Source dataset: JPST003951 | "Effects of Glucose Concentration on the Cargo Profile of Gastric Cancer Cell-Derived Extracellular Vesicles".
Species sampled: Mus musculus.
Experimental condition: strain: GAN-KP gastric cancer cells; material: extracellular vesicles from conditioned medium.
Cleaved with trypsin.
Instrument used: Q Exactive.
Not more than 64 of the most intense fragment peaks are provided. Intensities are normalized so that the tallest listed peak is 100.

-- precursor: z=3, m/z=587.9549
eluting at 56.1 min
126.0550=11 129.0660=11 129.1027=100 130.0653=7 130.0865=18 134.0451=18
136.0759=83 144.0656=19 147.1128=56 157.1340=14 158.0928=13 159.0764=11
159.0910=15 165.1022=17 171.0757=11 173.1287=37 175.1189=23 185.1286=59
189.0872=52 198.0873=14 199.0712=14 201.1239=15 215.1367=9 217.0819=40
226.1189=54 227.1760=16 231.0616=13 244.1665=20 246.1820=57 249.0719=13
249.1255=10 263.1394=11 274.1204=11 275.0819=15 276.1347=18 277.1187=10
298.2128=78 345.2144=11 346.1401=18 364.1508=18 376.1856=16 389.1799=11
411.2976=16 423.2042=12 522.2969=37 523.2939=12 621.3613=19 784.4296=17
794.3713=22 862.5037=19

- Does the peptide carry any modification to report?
  Negative.

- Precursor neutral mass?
  In daltons, 1760.843, from (m/z − 1.00728) × 3.

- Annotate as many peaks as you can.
  147.1128: y(1) +K; 246.1820: y(2) +V; 522.2969: y(4) +FE; 621.3613: y(5) +V; 784.4296: y(6) +Y; 217.0819: b(2) +DT; 364.1508: b(3) +F; 129.1027: y(1)-H2O; 130.0865: y(1)-NH3; 199.0712: b(2)-H2O; 346.1401: b(3)-H2O; 189.0872: a(2); 376.1856: VFE internal; 389.1799: PQY internal; 423.2042: FFQ internal; 136.0759: Imm-Y

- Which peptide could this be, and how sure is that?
  DTFFQNPQYVFEVK
Match confidence: 99%
Other candidates: none

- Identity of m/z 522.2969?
  For m/z 522.2969, the assignment is y(4): the last 4 residues (FEVK), charge 1+.

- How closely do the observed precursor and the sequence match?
  By calculation the m/z is 587.9543, which means an error of +1.1 ppm.

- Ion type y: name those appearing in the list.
  y1, y2, y4, y5 and y6.

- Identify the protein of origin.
  Calpain-5 (Capn5, O08688), residues 382 to 395.